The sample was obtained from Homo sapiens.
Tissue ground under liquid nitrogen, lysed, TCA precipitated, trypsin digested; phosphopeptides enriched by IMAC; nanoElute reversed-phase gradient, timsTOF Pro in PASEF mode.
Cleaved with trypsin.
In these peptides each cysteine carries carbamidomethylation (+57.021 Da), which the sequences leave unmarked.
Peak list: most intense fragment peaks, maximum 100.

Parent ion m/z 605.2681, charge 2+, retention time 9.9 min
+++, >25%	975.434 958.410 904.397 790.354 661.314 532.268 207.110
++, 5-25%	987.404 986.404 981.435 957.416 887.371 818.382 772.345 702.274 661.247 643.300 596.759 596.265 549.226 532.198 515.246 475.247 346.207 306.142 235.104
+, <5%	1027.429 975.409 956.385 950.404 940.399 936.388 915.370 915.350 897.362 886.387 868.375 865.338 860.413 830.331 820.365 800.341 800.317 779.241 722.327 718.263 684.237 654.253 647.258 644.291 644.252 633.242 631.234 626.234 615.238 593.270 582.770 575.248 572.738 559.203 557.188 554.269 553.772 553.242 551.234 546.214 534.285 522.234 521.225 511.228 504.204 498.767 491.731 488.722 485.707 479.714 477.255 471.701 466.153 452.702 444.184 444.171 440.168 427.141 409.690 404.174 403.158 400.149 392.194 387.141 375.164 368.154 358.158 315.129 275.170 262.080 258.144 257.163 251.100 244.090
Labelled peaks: y9 at 975.434 | y8 at 904.397 | y6 at 661.314 | y7 at 790.354 | y5 at 532.268 | a2 at 207.110 | y9-NH3 at 958.410 | y3 at 346.207 | b2 at 235.104 | y7-H2O at 772.345 | b5 at 549.226 | y8-NH3 at 887.371 | y6-H2O at 643.300 | prec-H2O++ at 596.265 | b3 at 306.142 | b6-NH3 at 661.247 | y4 at 475.247 | b5-NH3 at 532.198 | prec-NH3++ at 596.759 | y9-H2O at 957.416 | y5-NH3 at 515.246 | y8++ at 452.702 | y8-H2O at 886.387 | y6-NH3 at 644.291 | b7-NH3 at 718.263 | y2 at 275.170 | y10-NH3++ at 553.242 | y8-NH3++ at 444.184 | b4-NH3 at 403.158 | int(ANEE) at 444.171 | int(ANE) at 315.129 | int(NE) at 244.090 | y2-NH3 at 258.144
Putative peptide: SFANEEGEAQK
Confidence: 99%
Modified residues: none | Formula: C50H76N14O21 | Calculated mass: 1208.5309 Da | Error: -7.7 ppm | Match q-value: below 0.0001 | Precursor neutral mass: 1208.522 Da | Order not shown by the fragments: S1-F2, Q10-K11